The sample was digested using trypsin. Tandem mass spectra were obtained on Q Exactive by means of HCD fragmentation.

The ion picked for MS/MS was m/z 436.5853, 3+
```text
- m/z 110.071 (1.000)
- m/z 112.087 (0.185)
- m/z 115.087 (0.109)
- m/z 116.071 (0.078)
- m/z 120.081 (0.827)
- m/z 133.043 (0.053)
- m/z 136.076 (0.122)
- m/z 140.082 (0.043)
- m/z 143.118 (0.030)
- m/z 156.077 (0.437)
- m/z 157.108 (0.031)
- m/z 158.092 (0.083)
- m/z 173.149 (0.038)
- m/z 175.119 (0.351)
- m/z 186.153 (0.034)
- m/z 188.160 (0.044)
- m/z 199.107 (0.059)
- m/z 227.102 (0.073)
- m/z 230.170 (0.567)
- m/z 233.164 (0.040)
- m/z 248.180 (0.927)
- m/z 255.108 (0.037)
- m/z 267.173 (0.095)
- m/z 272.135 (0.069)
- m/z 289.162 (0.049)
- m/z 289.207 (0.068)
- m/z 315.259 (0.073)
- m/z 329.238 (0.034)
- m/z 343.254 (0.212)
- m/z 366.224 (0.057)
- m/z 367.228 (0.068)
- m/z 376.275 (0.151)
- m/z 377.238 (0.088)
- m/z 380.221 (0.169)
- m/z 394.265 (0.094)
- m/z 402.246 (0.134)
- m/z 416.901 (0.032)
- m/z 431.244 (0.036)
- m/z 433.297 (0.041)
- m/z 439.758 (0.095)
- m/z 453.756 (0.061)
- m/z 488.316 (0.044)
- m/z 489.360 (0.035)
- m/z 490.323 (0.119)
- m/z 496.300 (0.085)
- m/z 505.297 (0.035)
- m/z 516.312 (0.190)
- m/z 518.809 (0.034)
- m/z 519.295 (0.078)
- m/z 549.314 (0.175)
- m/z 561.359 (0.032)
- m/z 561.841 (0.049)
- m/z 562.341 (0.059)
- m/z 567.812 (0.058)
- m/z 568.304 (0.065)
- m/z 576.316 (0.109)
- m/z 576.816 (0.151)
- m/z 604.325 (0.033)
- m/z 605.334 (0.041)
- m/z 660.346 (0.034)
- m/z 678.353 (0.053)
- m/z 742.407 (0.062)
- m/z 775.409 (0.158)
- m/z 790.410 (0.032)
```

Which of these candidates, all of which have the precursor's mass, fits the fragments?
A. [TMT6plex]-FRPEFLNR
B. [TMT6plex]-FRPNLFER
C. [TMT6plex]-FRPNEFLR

Chosen: A ([TMT6plex]-FRPEFLNR).

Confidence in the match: 99%
Peak labels: {"y1 +R": 175.12, "y2 +N": 289.16, "y3 +L": 402.25, "y4 +F": 549.31, "y5 +E": 678.35, "y6 +P": 775.41, "b1 +[TMT6plex]-F": 377.24, "b2^2 +R": 267.17, "b4^2 +PE": 380.22, "b5^2 +F": 453.76, "y1-18": 157.11, "y1-17": 158.09, "y2-17": 272.14, "y5-18": 660.35, "b2-17": 516.31, "b4-17": 742.41, "imm. R-17": 112.09, "imm. F": 120.08, "cleaved tag": 230.17}